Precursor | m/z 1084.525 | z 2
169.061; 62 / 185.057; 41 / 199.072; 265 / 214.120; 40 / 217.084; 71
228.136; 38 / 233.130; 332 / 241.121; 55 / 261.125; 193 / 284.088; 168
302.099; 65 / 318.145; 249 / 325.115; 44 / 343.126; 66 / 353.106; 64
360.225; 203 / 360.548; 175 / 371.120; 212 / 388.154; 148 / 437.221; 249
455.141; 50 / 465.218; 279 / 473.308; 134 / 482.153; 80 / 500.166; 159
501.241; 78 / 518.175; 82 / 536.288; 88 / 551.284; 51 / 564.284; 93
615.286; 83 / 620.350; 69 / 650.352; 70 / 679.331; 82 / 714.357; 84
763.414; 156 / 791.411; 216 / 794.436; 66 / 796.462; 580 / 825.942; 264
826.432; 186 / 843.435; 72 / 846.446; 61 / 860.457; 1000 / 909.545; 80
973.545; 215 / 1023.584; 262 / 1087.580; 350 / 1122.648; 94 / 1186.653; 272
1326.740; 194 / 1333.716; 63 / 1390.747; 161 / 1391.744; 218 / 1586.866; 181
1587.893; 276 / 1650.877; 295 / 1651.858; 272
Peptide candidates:
#1 EGDSEPYGFVNLPE(me)M(ox)INVK: 0.90
Elemental formula: C96H146N22O33S; Explained intensity: 77%; Bonds covered: 12 of 18; From protein: PH domain-containing protein DDB_G0275795 (DDB_G0275795, Q1ZXL0); Taxon: Dictyostelium discoideum
Peaks accounted for: 360.225 is y3 | 473.308 is y4 | 620.350 is y5 | 763.414 is y6 | 860.457 is y7 | 973.545 is y8 | 1087.580 is y9 | 1186.653 is y10 | 1333.716 is y11 | 1390.747 is y12 | 1650.877 is y14 | 825.942 is y14²⁺ | 302.099 is b3 | 518.175 is b5 | 796.462 is y7-CH4SO | 843.435 is y7-NH3 | 909.545 is y8-CH4SO | 1023.584 is y9-CH4SO | 1122.648 is y10-CH4SO | 1326.740 is y12-CH4SO | 1586.866 is y14-CH4SO | 169.061 is b2-H2O | 284.088 is b3-H2O | 371.120 is b4-H2O | 500.166 is b5-H2O | 199.072 is SE-H2O internal | 214.120 is VN internal | 217.084 is SE internal | 228.136 is NL internal | 233.130 is PY-CO internal | 241.121 is PE(me) internal | 261.125 is PY internal | 318.145 is PYG internal | 388.154 is PE(me)M(ox) internal | 465.218 is PYGF internal | 501.241 is LPE(me)M(ox) internal | 564.284 is PYGFV internal | 615.286 is PE(me)M(ox)IN internal | 1391.744 is y12 13C

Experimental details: The sample derives from Dictyostelium discoideum. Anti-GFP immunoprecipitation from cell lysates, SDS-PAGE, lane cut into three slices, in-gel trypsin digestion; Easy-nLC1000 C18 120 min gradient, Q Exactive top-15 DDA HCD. The digest was prepared with trypsin. Instrument = Q Exactive; fragmentation = HCD.